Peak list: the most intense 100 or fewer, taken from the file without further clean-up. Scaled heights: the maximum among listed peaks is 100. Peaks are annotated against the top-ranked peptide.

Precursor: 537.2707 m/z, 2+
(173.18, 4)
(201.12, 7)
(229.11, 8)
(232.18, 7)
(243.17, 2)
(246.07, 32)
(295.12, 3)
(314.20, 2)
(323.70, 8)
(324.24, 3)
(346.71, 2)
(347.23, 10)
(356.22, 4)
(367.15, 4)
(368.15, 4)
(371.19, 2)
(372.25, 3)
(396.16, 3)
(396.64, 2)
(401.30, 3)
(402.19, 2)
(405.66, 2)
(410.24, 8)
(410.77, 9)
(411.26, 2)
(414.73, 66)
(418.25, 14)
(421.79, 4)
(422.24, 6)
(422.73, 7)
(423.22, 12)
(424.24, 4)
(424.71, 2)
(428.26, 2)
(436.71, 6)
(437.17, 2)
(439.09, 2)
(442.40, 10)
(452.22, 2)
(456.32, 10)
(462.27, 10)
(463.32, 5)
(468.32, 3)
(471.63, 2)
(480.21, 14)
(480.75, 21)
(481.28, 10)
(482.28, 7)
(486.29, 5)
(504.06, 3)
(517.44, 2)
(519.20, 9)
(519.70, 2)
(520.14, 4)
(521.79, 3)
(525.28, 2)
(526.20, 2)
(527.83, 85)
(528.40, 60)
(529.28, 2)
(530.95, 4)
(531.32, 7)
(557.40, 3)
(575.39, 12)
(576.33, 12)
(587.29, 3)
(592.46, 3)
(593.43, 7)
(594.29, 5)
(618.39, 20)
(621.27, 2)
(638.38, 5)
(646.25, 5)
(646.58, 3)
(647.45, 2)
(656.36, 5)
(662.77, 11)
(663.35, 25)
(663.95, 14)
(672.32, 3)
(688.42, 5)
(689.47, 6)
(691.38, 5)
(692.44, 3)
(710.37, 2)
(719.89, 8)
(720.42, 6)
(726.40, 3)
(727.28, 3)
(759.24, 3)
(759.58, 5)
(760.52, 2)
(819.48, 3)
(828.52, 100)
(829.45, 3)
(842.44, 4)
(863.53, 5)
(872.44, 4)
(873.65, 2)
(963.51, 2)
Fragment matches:
| m/z | ion |
|---|---|
| 828.52 | y8 |
| 527.83 | p-H2O++ |
| 414.73 | y8++ |
| 246.07 | b2 |
| 618.39 | y6 |
| 418.25 | y4 |
| 347.23 | y3 |
| 456.32 | b4 |
| 229.11 | b2-NH3 |
| 232.18 | y2 |
| 531.32 | y5 |
| 638.38 | b6-H2O |
| 656.36 | b6 |
| 842.44 | b8 |
| 829.45 | y8 M+1 |
| 428.26 | a4 |
| 710.37 | b7-NH3 |
| 525.28 | b5-H2O |
Peptide call: MNPLSLADGR
Certainty: confident, 99%
PTMs: none | Elemental formula: C44H76N14O15S | Precursor error: -6.2 ppm | Explained intensity: 44% | Taxon: Prymnesium parvum

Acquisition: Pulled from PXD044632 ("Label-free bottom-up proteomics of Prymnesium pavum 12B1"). Organism: Prymnesium parvum. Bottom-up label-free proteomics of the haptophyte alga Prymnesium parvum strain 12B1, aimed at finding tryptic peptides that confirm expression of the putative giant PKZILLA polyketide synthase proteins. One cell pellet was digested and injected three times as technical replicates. The sample: strain: 12B1; material: lyophilized cell pellet; extract: tryptic peptides (urea/SDS lysate). Proteins were proteolysed with trypsin. Fragmentation by CID; spectra measured on Orbitrap Fusion. Fragment m/z values are accurate only to about 0.5.